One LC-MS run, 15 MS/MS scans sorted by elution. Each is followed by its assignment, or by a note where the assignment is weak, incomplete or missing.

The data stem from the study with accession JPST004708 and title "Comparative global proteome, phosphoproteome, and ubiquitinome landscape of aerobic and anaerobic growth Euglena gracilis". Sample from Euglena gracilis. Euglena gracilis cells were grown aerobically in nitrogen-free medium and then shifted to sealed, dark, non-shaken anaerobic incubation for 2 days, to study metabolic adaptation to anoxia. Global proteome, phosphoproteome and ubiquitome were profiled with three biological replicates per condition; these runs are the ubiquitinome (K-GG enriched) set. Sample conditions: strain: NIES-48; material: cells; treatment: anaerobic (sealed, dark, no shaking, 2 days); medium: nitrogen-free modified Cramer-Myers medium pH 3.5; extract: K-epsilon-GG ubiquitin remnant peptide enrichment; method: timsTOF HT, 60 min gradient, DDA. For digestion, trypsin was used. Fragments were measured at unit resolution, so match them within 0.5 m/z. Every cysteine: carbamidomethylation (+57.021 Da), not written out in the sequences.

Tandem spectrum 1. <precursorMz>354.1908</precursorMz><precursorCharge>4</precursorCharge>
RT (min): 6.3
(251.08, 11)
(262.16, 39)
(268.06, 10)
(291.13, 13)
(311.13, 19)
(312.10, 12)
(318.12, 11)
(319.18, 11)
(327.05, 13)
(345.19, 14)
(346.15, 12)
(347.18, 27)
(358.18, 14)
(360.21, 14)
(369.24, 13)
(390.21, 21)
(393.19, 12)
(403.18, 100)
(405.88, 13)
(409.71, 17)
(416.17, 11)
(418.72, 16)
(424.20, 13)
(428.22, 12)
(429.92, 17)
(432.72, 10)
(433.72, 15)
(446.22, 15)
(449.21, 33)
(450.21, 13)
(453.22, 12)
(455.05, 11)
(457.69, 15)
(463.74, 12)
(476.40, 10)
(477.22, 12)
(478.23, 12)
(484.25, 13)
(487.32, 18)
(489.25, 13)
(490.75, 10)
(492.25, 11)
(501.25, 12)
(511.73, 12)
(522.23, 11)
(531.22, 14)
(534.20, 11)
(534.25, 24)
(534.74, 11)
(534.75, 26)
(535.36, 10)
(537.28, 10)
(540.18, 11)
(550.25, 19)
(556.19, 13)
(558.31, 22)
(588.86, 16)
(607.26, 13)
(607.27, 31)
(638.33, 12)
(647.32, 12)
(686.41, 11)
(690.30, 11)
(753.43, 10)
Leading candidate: unassigned

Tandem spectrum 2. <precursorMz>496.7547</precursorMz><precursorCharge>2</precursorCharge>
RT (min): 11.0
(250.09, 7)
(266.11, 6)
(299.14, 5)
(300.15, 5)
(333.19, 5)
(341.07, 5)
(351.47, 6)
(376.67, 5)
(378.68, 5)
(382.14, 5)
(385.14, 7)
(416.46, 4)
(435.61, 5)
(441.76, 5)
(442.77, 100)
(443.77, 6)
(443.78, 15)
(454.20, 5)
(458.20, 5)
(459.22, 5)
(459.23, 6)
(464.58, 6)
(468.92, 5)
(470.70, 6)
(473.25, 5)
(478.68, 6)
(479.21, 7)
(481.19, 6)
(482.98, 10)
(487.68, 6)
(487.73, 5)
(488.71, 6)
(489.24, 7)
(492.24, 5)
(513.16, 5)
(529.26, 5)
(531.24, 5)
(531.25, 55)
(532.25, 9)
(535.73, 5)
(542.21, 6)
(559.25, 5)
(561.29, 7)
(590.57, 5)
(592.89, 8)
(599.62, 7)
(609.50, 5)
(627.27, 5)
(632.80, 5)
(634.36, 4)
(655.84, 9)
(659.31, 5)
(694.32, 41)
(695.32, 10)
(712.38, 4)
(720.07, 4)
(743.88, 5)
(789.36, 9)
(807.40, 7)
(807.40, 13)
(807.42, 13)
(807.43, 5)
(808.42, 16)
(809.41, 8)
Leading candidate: GQLYPTGEK
ID confidence: likely, 75%
Peak labels: y5 = 531.25; y6 = 694.32; y7 = 807.40; y6 isotope = 695.32; y7-H2O = 789.36; y5 isotope = 532.25; b5-NH3 = 542.21; y3 = 333.19; b5 = 559.25; b3 = 299.14

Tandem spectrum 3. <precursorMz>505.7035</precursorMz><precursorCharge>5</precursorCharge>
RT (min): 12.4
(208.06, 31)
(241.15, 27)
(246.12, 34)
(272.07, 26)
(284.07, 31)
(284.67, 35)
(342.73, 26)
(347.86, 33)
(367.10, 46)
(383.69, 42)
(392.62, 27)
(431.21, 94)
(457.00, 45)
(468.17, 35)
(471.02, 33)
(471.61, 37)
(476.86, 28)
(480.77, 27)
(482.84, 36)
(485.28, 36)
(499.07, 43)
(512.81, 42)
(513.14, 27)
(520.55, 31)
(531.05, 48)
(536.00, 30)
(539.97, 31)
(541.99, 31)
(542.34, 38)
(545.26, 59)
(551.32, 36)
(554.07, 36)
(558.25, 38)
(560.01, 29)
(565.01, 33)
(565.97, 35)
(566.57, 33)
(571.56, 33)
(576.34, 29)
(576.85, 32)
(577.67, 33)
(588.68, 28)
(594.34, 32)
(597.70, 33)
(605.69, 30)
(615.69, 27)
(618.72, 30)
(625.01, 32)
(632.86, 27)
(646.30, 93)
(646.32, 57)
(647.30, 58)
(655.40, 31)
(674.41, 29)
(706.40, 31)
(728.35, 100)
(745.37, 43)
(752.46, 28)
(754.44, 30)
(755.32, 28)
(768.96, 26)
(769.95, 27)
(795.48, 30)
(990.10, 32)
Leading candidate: no peptide assigned

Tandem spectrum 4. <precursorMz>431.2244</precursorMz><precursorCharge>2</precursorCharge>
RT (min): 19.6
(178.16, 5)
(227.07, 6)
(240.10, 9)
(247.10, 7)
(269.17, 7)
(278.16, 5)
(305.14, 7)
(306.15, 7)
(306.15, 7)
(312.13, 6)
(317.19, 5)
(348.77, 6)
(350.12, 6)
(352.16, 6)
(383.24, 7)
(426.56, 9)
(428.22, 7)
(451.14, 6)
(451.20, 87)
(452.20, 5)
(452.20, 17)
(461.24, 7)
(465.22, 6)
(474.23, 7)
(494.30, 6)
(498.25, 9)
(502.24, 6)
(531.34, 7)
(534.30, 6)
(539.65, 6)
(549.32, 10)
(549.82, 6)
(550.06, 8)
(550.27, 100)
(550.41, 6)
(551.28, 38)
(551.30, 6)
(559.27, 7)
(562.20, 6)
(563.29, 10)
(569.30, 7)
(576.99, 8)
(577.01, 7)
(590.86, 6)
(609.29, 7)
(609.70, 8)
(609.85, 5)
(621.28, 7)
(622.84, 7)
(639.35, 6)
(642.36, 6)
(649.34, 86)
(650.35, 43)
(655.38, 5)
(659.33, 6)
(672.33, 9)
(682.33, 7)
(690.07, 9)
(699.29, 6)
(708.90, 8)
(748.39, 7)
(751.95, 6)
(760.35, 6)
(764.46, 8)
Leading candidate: unassigned

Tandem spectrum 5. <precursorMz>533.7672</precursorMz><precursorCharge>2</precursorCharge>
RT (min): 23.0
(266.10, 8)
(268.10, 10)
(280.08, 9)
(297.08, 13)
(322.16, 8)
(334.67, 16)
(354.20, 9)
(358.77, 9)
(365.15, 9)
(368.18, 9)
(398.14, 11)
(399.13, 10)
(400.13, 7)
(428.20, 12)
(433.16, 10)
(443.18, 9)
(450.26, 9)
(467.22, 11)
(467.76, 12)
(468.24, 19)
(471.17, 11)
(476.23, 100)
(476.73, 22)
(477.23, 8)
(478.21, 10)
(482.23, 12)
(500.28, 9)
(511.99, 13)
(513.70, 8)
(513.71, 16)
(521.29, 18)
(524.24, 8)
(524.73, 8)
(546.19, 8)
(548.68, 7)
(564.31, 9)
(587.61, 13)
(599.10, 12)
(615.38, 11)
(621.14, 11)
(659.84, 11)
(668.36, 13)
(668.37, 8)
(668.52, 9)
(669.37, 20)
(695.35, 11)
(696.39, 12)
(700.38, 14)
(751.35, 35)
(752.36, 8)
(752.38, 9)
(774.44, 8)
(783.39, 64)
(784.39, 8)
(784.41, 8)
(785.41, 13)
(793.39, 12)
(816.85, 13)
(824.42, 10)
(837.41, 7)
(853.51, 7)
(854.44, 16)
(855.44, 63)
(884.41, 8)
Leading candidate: DPADFAKFR
ID confidence: near certain, 98%
Explained intensity: 29%
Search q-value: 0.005
Protein: Chloroplast light-harvesting complex II protein (Lhcbm10, A8HPH1)
Peak labels: y8^2 = 476.23; y6 = 783.39; y4 = 521.29; y7 = 854.44; y5 = 668.36; y3 = 450.26; y2 = 322.16; precursor-H2O^2 = 524.73; b5 = 546.19; b3-H2O = 266.10; y6 isotope = 784.39; y7-NH3 = 837.41

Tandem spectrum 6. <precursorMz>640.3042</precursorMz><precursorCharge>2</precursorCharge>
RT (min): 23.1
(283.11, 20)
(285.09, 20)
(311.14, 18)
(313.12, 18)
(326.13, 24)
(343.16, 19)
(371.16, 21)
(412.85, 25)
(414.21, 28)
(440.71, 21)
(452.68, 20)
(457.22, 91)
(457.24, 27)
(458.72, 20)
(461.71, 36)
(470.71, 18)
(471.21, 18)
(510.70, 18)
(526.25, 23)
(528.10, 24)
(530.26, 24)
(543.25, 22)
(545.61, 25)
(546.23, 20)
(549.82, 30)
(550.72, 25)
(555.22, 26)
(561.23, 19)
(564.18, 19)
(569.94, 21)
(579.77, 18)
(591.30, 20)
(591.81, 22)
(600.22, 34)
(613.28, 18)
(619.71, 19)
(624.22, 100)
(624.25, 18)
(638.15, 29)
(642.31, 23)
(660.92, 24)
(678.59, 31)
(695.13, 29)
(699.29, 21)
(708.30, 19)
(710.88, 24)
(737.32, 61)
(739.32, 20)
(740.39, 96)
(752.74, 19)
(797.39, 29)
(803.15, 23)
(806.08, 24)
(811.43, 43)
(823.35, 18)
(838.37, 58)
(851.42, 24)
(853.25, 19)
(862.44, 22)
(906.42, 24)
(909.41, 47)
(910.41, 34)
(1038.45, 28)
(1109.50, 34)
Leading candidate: unidentified

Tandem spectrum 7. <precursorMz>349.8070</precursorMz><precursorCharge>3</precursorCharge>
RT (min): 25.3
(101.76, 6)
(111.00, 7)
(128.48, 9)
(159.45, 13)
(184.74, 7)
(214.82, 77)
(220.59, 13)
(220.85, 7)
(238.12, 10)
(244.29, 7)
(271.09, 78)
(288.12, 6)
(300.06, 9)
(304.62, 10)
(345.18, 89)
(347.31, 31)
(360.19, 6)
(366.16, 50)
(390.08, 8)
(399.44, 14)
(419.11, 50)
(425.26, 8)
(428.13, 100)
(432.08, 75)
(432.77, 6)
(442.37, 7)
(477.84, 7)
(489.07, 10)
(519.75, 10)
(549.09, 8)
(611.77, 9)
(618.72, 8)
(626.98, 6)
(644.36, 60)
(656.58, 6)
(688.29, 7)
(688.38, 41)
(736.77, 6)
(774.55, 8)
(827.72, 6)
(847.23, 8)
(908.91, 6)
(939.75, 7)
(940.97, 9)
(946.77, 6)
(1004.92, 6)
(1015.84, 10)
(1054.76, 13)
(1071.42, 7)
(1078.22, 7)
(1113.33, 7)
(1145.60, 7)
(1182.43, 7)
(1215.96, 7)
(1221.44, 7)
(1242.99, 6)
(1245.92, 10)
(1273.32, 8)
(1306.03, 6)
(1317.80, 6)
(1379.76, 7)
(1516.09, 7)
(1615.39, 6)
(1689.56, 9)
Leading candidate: none found

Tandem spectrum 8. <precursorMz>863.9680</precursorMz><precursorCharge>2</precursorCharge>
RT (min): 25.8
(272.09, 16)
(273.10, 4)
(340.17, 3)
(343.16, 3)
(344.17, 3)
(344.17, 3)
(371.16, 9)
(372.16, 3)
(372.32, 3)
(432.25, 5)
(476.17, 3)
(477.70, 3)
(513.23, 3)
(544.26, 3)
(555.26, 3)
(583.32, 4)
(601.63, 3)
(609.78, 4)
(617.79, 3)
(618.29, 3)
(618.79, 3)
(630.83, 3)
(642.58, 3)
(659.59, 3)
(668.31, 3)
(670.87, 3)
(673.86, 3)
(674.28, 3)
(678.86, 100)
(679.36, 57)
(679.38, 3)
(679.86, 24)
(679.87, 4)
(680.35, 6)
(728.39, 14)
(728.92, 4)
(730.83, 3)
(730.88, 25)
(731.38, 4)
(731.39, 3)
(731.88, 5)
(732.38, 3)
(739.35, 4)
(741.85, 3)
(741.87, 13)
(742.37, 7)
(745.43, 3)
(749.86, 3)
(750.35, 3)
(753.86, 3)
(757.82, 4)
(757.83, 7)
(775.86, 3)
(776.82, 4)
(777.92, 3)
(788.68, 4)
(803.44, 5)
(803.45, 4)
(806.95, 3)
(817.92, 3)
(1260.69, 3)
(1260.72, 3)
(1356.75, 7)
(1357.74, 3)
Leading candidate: GDVVPK(gg)DVNASVATIK
ID confidence: likely, 70%
Not ruled out: GDVVPKDVNASVATIK(gg) (long shot, 20%)
These differ only in where the modification sits.
Peak labels (best match): y12^2 = 678.86; b3 = 272.09; y13^2 = 728.39; b4 = 371.16; y12 = 1356.75; y8 = 803.44; y4 = 432.25; y6 = 618.29; y3-NH3 = 344.17; y12 isotope = 1357.74; y5-H2O = 513.23

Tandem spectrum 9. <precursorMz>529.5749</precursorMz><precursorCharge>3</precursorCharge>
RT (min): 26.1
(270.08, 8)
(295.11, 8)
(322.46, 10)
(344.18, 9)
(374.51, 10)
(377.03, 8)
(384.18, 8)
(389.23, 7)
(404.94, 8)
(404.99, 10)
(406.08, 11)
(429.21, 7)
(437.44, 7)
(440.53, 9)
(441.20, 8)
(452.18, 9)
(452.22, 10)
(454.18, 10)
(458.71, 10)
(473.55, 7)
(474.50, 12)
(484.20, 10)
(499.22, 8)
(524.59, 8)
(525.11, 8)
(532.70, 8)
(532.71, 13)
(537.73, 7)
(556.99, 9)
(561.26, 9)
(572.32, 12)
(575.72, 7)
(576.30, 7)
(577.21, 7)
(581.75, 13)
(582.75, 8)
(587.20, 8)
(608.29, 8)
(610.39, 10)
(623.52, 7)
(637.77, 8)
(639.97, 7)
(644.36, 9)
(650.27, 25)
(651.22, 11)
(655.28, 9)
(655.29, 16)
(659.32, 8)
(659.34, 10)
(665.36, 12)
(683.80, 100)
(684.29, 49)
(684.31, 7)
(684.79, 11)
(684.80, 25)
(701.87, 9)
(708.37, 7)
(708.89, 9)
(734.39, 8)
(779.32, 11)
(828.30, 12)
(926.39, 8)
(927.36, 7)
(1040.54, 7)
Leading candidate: GYGFVHFESEESAK
ID confidence: near certain, 99%
Explained intensity: 29%
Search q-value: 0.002
Protein: Polyadenylate-binding protein (PABP1A, A0AA51UB21)
Peak labels: y12^2 = 683.80; y6 = 650.27; y11^2 = 655.29; y10^2 = 581.75; y9^2 = 532.71; y6 isotope = 651.22; y7 = 779.32; b7^2 = 404.99; y8 = 926.39; y11^3 = 437.44

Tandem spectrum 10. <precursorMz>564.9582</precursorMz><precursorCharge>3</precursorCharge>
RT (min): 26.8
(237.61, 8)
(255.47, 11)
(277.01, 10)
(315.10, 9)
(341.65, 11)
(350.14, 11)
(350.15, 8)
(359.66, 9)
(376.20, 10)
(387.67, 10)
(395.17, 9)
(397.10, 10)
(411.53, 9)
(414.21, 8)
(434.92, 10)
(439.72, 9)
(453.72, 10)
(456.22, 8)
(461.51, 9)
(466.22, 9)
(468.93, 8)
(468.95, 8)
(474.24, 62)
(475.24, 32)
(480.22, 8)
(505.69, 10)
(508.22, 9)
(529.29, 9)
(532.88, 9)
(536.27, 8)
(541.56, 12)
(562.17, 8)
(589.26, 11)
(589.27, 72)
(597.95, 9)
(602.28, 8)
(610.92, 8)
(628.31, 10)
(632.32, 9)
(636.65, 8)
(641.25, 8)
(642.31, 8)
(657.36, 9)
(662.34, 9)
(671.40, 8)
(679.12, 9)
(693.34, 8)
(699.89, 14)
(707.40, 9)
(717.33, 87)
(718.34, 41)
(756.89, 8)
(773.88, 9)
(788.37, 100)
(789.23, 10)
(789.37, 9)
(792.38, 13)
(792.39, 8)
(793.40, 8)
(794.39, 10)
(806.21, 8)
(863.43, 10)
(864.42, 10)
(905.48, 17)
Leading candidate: FPKFSQGLAQDPTTR
ID confidence: near certain, 99%
Explained intensity: 48%
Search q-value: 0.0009
Protein: Photosystem I P700 chlorophyll a apoprotein A2 (psaB, P19431)
Peak labels: y7 = 788.37; y6 = 717.33; y5 = 589.27; y4 = 474.24; y6 isotope = 718.34; b8 = 905.48; b7 = 792.38; b8^2 = 453.72; y7 isotope = 789.23; a6 = 707.40; y7^2 = 395.17; y14^2 = 773.88; y4-H2O = 456.22; y4^2 = 237.61

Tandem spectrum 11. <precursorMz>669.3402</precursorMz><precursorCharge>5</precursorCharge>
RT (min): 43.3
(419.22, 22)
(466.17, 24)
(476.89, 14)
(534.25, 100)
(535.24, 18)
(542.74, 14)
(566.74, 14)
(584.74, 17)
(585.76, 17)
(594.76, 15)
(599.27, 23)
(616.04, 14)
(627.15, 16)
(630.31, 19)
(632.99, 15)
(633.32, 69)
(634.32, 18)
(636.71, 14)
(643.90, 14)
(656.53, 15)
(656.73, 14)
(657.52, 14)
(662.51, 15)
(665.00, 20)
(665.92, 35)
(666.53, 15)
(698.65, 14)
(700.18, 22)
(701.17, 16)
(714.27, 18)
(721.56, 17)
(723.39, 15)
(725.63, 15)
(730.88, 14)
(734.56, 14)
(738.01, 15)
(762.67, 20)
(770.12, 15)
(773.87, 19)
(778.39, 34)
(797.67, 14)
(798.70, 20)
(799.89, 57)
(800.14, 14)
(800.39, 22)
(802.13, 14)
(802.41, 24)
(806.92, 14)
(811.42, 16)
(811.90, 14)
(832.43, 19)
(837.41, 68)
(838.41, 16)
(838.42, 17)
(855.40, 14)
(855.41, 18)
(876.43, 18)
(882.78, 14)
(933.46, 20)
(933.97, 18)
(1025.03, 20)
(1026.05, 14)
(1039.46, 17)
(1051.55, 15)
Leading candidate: M(ox)SGGDHLHSGTVVGKLEGEREVTLGFVDLMR
ID confidence: very likely, 90%
Explained intensity: 32%
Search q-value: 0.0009
Protein: Ribulose bisphosphate carboxylase large chain (rbcL, P00878)
Peak labels: y4 = 534.25; y5 = 633.32; y7 = 837.41; precursor-H2O^5 = 665.92; y3 = 419.22; y8-NH3 = 933.46; y18^2 = 1025.03; y5 isotope = 634.32; y4 isotope = 535.24; b7 = 714.27; y7 isotope = 838.41; y9 = 1051.55

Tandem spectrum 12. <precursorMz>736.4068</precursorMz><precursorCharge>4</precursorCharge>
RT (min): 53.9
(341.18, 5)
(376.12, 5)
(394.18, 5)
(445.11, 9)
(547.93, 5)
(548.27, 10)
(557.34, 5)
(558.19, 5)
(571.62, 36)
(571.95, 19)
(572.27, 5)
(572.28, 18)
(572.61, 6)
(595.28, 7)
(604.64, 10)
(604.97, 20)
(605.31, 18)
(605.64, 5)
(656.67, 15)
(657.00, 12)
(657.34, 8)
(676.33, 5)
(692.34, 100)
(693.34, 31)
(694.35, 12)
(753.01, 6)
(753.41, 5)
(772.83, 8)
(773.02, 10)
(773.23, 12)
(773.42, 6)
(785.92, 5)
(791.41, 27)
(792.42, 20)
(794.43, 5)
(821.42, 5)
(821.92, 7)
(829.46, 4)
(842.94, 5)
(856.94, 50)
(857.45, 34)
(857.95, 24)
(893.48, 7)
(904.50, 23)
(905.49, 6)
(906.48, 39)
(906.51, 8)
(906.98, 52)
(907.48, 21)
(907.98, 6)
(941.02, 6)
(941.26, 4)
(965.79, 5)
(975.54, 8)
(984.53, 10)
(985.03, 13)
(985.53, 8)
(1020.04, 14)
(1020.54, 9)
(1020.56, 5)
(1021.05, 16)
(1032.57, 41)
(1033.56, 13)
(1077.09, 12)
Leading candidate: MRIAEVYHGRLAMLAVVGALVPDYLGK
ID confidence: very likely, 90%
Explained intensity: 52%
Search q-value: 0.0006
Peak labels: y6 = 692.34; b16^2 = 906.98; b15^2 = 856.94; y10 = 1032.57; b15^3 = 571.62; y6 isotope = 693.34; y7 = 791.41; y8 = 904.50; b16^3 = 604.97; b19^2 = 1020.04; y10 isotope = 1033.56; b18^2 = 985.03; b18^3 = 657.00; y15^2 or y7-H2O = 773.23; b20^2 = 1077.09; b14^3 = 548.27; y9 = 975.54; y5 = 595.28; y8 isotope = 905.49; b14^2 = 821.42

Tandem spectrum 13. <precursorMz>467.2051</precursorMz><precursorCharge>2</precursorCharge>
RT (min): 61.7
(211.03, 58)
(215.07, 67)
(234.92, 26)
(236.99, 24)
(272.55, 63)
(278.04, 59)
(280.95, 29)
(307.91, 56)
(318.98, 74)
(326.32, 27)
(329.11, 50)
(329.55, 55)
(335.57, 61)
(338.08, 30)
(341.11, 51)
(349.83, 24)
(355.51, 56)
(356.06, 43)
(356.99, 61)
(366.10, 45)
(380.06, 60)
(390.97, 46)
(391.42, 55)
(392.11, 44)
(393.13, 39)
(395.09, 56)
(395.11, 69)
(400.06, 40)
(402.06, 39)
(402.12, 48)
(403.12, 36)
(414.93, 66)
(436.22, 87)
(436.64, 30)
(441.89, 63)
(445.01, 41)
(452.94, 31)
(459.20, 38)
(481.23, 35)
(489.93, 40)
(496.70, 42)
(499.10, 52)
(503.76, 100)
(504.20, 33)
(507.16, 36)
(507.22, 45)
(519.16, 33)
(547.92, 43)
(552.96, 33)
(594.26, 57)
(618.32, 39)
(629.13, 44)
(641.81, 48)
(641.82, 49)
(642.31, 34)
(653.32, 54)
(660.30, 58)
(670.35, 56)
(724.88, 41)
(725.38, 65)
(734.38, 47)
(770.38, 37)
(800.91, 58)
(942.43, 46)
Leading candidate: unassigned

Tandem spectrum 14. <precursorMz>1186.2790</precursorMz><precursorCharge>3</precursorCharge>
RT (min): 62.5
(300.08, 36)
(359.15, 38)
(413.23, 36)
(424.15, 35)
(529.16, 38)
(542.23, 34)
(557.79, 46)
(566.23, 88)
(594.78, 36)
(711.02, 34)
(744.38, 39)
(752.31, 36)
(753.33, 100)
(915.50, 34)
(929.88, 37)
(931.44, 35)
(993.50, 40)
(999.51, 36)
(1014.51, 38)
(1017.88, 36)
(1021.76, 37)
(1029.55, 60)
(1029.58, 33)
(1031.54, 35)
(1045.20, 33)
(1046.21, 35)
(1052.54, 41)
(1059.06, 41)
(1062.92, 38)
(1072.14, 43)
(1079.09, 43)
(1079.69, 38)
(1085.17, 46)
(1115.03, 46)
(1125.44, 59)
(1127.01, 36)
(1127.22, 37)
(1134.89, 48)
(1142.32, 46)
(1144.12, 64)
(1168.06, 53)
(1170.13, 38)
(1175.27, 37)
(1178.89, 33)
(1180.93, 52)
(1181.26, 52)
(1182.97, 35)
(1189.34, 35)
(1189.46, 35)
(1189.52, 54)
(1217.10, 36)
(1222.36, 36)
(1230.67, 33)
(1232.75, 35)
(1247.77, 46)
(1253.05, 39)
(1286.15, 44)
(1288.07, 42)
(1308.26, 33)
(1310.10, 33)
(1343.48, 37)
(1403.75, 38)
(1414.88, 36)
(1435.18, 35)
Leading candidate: HARLAMVAFLGFATAAAKTGAGATTAFSIWAASFGN
ID confidence: very likely, 90%
Explained intensity: 11%
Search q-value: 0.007
Protein: Chloroplast light-harvesting protein CP29 Lhcb4 (A4QPH7)
Peak labels: y6 = 566.23; b21^2 = 1029.55; b20^2 = 993.50; y19^2 = 929.88; y7 = 752.31; y4 = 424.15

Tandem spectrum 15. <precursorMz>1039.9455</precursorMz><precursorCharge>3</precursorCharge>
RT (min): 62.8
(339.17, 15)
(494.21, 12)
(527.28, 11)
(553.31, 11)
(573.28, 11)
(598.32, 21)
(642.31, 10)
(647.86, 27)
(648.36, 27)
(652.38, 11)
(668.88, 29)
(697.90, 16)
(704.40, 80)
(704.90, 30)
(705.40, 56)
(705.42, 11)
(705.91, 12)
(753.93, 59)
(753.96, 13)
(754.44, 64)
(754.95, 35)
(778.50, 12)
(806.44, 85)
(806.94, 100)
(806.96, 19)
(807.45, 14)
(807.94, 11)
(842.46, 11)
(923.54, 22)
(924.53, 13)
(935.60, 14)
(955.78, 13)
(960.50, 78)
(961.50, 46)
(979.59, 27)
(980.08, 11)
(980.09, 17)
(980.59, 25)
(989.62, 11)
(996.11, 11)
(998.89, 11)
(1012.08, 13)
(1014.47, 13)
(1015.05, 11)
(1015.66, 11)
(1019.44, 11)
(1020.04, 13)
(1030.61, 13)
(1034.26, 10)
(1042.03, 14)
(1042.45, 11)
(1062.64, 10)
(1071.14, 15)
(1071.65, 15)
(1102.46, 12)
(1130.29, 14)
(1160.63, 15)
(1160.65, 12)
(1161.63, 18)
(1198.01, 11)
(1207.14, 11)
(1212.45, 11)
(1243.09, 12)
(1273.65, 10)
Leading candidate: VIPNKLLGVLSMAAVPAGLITVPFIENVNK
ID confidence: very likely, 90%
Explained intensity: 38%
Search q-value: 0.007
Protein: Cytochrome b6-f complex subunit 4, chloroplastic (petD, Q84TU6)
Peak labels: y15^2 = 806.94; b14^2 = 704.40; y8 = 960.50; b15^2 = 754.44; y8 isotope = 961.50; b13^2 = 668.88; b6-NH3 = 648.36; b20^2 = 979.59; b19^2 = 923.54; y10 = 1160.63; b10-NH3 or b21^2 = 1030.61; b7 = 778.50; precursor-H2O^3 = 1034.26; y11 = 1273.65